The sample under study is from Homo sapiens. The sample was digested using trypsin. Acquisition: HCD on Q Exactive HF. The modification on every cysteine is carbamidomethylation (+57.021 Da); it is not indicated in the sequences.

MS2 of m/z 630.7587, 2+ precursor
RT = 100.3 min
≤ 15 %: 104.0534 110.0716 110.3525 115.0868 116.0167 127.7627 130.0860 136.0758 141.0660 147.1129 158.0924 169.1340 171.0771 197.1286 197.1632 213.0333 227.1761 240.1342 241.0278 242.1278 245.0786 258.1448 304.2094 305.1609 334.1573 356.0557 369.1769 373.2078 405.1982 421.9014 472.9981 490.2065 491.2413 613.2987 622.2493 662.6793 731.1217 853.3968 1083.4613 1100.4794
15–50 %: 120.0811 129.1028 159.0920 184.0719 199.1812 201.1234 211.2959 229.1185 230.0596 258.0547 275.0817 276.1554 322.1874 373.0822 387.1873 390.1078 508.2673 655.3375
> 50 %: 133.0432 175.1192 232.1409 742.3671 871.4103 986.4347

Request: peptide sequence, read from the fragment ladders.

Precursor m/z 630.7587, charge 2+, neutral mass 1259.503 Da.

With water plus a proton (19.018) as the starting point, the y ladder from the C-terminus reads:
y1 175.1192: +156.1014 = R
y2 322.1874: +147.0682 = F
y3 508.2673: +186.0799 = W
y4 655.3375: +147.0702 = F
y5 742.3671: +87.0296 = S
y6 871.4103: +129.0432 = E
y7 986.4347: +115.0244 = D
y8 1100.4794: +114.0447 = N
Whole peptide (MH+) minus the last y ion: 160.03 = C(+57.02)

b-ion ladder, read starting at the N-terminus, from a single proton (1.007):
b2 275.0817: +274.0744 = possibly C(+57.02) + N
b3 390.1078: +115.0261 = D

Assigned peptide CNDESFWFR, theoretical mass 1259.503 Da.

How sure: 99%
Labelled peaks: 120.0811 immonium F, 133.0432 a1, 158.0924 y1-NH3, 159.0920 immonium W, 175.1192 y1, 245.0786 int. DE, 258.0547 b2-NH3, 275.0817 b2, 305.1609 y2-NH3, 322.1874 y2, 334.1573 int. FW, 373.0822 b3-NH3, 390.1078 b3, 491.2413 y3-NH3, 508.2673 y3, 622.2493 precursor-NH3(2+), 655.3375 y4, 742.3671 y5, 853.3968 y6-H2O, 871.4103 y6, 986.4347 y7, 1083.4613 y8-NH3, 1100.4794 y8